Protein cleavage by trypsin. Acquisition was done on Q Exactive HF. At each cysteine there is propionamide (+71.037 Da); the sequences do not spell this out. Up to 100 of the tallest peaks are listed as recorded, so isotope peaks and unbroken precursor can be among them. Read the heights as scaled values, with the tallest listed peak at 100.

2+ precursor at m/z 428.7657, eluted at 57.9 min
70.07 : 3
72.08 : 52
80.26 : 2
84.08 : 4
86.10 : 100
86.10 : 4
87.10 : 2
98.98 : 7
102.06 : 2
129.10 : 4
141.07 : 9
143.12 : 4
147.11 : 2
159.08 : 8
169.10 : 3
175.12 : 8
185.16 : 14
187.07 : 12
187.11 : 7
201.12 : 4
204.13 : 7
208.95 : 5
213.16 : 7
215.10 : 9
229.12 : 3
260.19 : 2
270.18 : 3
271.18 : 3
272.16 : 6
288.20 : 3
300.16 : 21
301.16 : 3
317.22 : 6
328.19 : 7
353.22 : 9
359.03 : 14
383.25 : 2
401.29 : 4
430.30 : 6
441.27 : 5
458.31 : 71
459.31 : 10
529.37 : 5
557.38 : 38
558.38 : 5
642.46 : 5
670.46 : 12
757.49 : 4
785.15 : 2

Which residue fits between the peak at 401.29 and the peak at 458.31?
The step is 57.02; glycine (G) has residue mass 57.02 and matches it.

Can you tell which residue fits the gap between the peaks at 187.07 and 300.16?
Here the gap is 113.09, a match for leucine or isoleucine (L/I) with its residue mass of 113.08.

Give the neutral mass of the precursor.
Take the m/z, subtract 1.00728, multiply what remains by 2, and you get 855.517 Da.

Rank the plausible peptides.
ADLVGLLR
How sure: confident, 99%
Other possibilities: n/a

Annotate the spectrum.
72.08 = imm V | 86.10 = imm L/I | 87.10 = imm L/I M+1 | 159.08 = a2 | 175.12 = y1 | 185.16 = int. LV-CO | 187.07 = b2 | 201.12 = int. DL-CO | 213.16 = int. LV | 229.12 = int. DL | 270.18 = int. LVG | 271.18 = y2-NH3 | 272.16 = a3 | 288.20 = y2 | 300.16 = b3 | 301.16 = b3 M+1 | 328.19 = int. DLV | 401.29 = y3 | 458.31 = y4 | 459.31 = y4 M+1 | 557.38 = y5 | 558.38 = y5 M+1 | 670.46 = y6